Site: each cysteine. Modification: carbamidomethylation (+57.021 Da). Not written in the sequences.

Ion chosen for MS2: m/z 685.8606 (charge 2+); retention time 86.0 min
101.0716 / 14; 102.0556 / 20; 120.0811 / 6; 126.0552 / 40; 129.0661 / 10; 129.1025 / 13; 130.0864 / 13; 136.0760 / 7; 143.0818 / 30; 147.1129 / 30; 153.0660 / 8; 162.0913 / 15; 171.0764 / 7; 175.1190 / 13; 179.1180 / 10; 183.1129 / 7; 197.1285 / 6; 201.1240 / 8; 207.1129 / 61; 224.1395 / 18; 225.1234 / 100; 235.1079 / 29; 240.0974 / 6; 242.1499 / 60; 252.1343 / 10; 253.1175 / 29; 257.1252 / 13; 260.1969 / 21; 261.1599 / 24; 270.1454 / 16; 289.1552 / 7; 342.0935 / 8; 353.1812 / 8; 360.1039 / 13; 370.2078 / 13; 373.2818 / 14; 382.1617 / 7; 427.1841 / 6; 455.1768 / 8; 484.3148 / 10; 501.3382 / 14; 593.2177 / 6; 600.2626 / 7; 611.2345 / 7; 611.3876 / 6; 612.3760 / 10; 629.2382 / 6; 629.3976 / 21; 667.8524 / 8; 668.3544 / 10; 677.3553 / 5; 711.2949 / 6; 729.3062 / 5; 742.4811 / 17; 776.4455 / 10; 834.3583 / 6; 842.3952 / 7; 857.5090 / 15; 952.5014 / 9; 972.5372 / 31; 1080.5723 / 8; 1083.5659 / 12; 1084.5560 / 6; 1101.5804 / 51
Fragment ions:
m/z 242.1499: a2+
m/z 1101.5804: y9+
m/z 972.5372: y8+
m/z 147.1129: y1+
m/z 143.0818: a1+
m/z 253.1175: b2-NH3+
m/z 629.3976: y5+
m/z 260.1969: y2+
m/z 102.0556: immonium E
m/z 742.4811: y6+
m/z 270.1454: b2+
m/z 857.5090: y7+
m/z 373.2818: y3+
m/z 101.0716: immonium Q
m/z 501.3382: y4+
m/z 360.1039: int(EDD)
m/z 130.0864: y1-NH3+
m/z 370.2078: int(IQQ)
m/z 257.1252: int(QQ)
m/z 129.1025: y1-H2O+
m/z 1083.5659: y9-H2O+
m/z 612.3760: y5-NH3+
m/z 252.1343: b2-H2O+
m/z 484.3148: y4-NH3+
m/z 342.0935: int(EDD-H2O)
m/z 171.0764: b1+
m/z 611.2345: b5-H2O+
m/z 382.1617: b3-NH3+
m/z 1084.5560: y9-NH3+
m/z 629.2382: b5+
m/z 677.3553: p-NH3++
Call: [Acetyl]-QVEDDIQQLLK
Confidence: moderate
Competing matches: none in contention
Precursor neutral mass: 1369.707 Da

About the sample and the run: The sample derives from Homo sapiens. Formaldehyde cross-linking, lysis with bortezomib, anti-FLAG agarose pull-down, 3xFLAG peptide elution, decrosslinking in LDS buffer, short SDS-PAGE, in-gel trypsin digestion, LC-MS/MS on Q Exactive. The sample: strain: HCT116; material: cells; genotype: PSMD6-EGFP-3xFLAG knock-in (homozygous); treatment: formaldehyde cross-linking 0.2%; extract: anti-FLAG pull-down, FLAG peptide elution. Digestion of the proteins employed trypsin. Spectra were acquired by HCD fragmentation; the instrument was Q Exactive.